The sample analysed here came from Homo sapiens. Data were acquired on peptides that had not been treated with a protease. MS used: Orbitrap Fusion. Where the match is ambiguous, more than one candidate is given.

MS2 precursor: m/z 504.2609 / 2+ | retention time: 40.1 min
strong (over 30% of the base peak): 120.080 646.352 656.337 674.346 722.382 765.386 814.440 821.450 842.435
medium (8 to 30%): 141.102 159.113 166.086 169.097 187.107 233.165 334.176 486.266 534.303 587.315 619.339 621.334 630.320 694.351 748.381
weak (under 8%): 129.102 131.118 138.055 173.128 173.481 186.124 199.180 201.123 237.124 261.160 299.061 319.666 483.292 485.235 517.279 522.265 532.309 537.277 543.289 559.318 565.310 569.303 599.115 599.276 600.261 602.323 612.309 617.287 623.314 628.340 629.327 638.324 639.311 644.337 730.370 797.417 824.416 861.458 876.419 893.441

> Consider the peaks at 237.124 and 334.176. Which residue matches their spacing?
The match is proline (P): gap 97.052, residue mass 97.053.

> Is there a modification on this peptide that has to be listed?
No, nothing to report.

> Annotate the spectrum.
120.080 -> imm(F) | 166.086 -> y1 | 237.124 -> y2 | 334.176 -> y3 | 486.266 -> b4 | 559.318 -> a5 | 569.303 -> b5-H2O | 587.315 -> b5 | 646.352 -> a6 | 656.337 -> b6-H2O | 674.346 -> b6 | 814.440 -> a8 | 842.435 -> b8

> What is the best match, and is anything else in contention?
1. RLSETSPAF, 99%

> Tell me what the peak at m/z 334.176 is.
Peak at m/z 334.176, assigned y3: the last 3 residues (PAF), charge 1+.

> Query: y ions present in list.
y1, y2 and y3.

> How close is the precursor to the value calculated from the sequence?
Calculated m/z: 504.2615; error: -1.1 ppm.

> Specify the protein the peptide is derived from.
tRNA (guanine(26)-N(2))-dimethyltransferase (TRMT1, Q9NXH9), residues 512 to 520.